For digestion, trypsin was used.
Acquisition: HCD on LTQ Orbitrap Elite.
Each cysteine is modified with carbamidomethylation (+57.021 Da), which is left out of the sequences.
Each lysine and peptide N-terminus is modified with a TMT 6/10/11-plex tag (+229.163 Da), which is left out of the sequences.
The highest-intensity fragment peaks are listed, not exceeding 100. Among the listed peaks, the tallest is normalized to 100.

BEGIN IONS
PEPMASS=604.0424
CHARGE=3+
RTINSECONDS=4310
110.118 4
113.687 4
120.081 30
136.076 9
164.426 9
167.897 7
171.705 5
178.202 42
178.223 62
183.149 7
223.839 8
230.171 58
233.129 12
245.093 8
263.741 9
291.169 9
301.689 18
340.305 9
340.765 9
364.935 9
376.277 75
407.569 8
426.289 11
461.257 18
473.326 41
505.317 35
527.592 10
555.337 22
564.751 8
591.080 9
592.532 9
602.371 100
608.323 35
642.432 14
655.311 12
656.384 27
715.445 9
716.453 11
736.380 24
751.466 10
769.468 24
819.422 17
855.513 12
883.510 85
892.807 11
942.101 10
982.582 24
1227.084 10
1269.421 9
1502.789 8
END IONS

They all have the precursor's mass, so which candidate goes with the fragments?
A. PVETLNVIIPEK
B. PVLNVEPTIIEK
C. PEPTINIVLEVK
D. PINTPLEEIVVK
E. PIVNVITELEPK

PVETLNVIIPEK (A).

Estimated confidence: very strong
Ions assigned:
  230.171 tag ion
  301.689 y3(2+)
  376.277 y1
  426.289 b2
  505.317 y2
  555.337 b3
  602.371 y3
  656.384 b4
  715.445 y4
  751.466 b5-H2O
  769.468 b5
  855.513 a6
  883.510 b6
  982.582 b7